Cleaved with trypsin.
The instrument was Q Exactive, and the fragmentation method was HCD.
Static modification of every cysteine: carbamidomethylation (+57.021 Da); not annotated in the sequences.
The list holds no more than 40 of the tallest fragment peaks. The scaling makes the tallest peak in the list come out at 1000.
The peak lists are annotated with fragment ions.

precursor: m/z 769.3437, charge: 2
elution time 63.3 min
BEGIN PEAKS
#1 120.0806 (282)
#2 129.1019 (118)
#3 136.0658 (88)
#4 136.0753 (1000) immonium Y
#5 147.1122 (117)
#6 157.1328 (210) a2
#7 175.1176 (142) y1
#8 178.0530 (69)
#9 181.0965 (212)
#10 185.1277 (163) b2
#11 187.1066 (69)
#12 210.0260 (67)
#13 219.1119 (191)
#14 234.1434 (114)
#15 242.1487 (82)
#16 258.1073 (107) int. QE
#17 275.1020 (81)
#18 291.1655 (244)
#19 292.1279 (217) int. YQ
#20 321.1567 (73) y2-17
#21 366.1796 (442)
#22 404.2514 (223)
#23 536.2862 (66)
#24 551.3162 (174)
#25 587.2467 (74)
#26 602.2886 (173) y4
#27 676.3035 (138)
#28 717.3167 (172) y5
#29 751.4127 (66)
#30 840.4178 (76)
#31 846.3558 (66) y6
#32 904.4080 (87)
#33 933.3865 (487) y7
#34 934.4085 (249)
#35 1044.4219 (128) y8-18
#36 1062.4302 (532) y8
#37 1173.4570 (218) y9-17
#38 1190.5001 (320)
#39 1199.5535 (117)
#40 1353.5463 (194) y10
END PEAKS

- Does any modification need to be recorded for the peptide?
  No, none.

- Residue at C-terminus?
  Arginine, written R.

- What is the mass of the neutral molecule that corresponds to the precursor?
  The expression (m/z − 1.00728) × 2 evaluates to 1536.673 Da.

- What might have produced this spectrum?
  ALYQESEDTYYR [0.99]

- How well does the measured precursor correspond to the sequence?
  With a calculated m/z of 769.3439, the error comes to -0.3 ppm.

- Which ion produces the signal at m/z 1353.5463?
  mz=1353.5463; ion=y10; description=the last 10 residues (YQESEDTYYR), charge 1+